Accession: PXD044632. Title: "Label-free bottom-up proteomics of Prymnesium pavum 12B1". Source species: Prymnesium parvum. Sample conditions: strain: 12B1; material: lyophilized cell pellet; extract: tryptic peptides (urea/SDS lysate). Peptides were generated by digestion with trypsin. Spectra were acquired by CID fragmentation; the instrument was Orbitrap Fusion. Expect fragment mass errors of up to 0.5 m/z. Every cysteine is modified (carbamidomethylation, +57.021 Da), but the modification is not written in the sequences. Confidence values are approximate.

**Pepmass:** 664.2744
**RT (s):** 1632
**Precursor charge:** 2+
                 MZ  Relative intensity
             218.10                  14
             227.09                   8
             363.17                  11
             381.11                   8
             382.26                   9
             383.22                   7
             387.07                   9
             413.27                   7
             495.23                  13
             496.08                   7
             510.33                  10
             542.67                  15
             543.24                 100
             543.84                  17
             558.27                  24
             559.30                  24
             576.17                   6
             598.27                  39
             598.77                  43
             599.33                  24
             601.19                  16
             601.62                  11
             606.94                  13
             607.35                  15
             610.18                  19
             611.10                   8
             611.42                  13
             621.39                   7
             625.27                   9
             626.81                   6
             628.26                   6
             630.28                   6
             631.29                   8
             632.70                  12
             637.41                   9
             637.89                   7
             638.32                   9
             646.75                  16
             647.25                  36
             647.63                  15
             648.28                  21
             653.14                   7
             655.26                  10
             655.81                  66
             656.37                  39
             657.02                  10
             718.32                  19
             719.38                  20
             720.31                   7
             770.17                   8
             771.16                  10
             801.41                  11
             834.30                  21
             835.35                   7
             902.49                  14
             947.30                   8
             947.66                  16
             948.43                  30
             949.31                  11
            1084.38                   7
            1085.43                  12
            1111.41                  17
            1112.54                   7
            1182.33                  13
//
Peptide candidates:
1) DQHNDCPGWAK (high, 99%)
PTMs: only the fixed ones
Molecular formula: C55H78N18O19S
Theoretical neutral mass: 1326.5411 Da
Error: -5.2 ppm
Explained intensity: 18%
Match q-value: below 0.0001
Protein match: ShKT domain-containing protein (AB1Y20_010548, A0AB34IRD8)
Position in protein: 141-151
Precursor neutral mass: 1326.534 Da
Labelled peaks: 218.10: y2, 227.09: b2-NH3, 363.17: b3-H2O, 381.11: b3, 495.23: b4, 542.67: y9²⁺, 558.27: y5, 606.94: y10²⁺, 610.18: b5, 611.10: b5 13C, 655.26: precursor-H2O²⁺, 718.32: y6, 770.17: b6, 947.30: y8, 1084.38: y9